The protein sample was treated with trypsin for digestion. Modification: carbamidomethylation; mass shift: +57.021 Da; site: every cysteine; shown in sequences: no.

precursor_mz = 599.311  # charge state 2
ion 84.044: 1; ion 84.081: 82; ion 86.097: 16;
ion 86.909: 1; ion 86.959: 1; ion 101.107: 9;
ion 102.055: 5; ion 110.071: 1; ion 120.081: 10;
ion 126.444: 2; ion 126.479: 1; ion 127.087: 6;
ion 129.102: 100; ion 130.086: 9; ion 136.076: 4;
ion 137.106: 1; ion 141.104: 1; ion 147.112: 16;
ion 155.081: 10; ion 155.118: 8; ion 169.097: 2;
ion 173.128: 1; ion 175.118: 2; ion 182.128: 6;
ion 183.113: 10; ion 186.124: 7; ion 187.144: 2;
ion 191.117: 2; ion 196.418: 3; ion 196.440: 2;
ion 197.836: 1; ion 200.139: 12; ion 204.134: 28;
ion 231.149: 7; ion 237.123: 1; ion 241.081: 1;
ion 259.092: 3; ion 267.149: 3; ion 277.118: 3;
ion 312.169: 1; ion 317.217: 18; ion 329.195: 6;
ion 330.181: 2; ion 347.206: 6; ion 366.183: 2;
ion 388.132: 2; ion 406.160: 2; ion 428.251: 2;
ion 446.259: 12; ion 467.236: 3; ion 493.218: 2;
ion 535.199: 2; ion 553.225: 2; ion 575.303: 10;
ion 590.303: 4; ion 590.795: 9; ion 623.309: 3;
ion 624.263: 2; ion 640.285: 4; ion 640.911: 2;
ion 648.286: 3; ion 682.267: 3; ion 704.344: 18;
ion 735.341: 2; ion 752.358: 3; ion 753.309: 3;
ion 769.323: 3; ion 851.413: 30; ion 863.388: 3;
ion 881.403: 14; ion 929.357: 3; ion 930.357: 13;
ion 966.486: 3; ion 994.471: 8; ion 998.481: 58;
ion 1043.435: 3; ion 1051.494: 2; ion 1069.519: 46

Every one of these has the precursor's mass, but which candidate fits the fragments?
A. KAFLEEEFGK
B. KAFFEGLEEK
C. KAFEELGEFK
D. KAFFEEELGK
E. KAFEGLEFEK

Pick D, KAFFEEELGK. Matched b and y ions per candidate: 9 for A, 11 for B, 7 for C, 15 for D and 7 for E.

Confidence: 0.99
Marked peaks: y1+ 147.112 | y2+ 204.134 | y3+ 317.217 | y4+ 446.259 | y5+ 575.303 | y6+ 704.344 | y7+ 851.413 | y8+ 998.481 | y9+ 1069.519 | b2+ 200.139 | b3+ 347.206 | b5+ 623.309 | b6+ 752.358 | b7+ 881.403 | b9+ 1051.494 | y1-H2O+ 129.102 | y1-NH3+ 130.086 | y2-H2O+ 186.124 | y4-H2O+ 428.251 | b2-H2O+ 182.128 | b2-NH3+ 183.113 | b3-H2O+ 329.195 | b3-NH3+ 330.181 | b6-NH3+ 735.341 | b7-H2O+ 863.388 | a1+ 101.107 | p-H2O++ 590.303 | p-NH3++ 590.795 | internal EE-H2O 241.081 | internal EE 259.092 | internal FE 277.118 | internal AFF 366.183 | internal EEE 388.132 | internal FEE 406.160 | internal FEEE 535.199 | internal FFEE 553.225 | imm. E-H2O 84.044 | imm. K-NH3 84.081 | imm. L/I 86.097 | imm. E 102.055 | imm. F 120.081